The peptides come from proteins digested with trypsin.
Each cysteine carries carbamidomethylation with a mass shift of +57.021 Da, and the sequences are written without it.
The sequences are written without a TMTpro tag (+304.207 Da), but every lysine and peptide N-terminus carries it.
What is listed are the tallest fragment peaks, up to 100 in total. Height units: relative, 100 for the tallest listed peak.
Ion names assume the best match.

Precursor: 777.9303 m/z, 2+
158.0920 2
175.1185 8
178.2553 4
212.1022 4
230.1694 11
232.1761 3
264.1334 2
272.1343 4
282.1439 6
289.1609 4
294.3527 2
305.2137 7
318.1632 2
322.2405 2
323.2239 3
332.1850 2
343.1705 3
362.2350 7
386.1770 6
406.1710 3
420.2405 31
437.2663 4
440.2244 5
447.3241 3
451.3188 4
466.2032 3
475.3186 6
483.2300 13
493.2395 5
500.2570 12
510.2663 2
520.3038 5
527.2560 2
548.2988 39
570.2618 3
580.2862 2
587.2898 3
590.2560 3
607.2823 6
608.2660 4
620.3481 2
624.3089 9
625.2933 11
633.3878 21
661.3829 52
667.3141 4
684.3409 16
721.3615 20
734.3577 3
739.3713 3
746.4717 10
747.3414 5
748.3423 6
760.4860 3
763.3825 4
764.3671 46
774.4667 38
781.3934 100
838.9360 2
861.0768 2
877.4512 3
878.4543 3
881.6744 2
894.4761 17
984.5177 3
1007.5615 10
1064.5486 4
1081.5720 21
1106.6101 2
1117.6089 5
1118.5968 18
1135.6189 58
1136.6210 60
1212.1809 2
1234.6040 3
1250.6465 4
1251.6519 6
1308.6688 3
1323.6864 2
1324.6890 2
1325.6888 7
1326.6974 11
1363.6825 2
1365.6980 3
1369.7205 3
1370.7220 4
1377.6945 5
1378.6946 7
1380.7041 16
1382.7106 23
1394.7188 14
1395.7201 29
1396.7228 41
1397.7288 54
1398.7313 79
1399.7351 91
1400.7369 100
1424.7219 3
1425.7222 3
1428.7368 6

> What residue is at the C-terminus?
Arginine (R).

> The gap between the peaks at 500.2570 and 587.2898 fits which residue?
A gap of 87.0328 fits serine (S), residue mass 87.0320.

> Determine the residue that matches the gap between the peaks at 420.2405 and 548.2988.
Peak-to-peak difference 128.0583; matches glutamine (Q), residue mass 128.0586.

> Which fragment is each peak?
y1 +R: 175.1185
y2 +N: 289.1609
y4 +PN: 500.2570
y5 +S: 587.2898
y6 +P: 684.3409
y7 +P: 781.3934
y8 +L: 894.4761
y9 +L: 1007.5615
y10 +Q: 1135.6189
b1 +D: 420.2405
b2 +Q: 548.2988
b3 +L: 661.3829
b4 +L: 774.4667
y1-17: 158.0920
y2-17: 272.1343
y3-17: 386.1770
y4-17: 483.2300
y5-17: 570.2618
y6-17: 667.3141
y7-18: 763.3825
y7-17: 764.3671
y8-17: 877.4512
y10-18: 1117.6089
y10-17: 1118.5968
a2: 520.3038
a3: 633.3878
a4: 746.4717
internal PPS-18: 264.1334
internal PPS: 282.1439
internal PPSPN: 493.2395
internal PPSPNN: 607.2823
cleaved tag: 305.2137
y10 iso1: 1136.6210

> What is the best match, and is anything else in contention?
DQLLPPSPNNR
Match confidence: 99%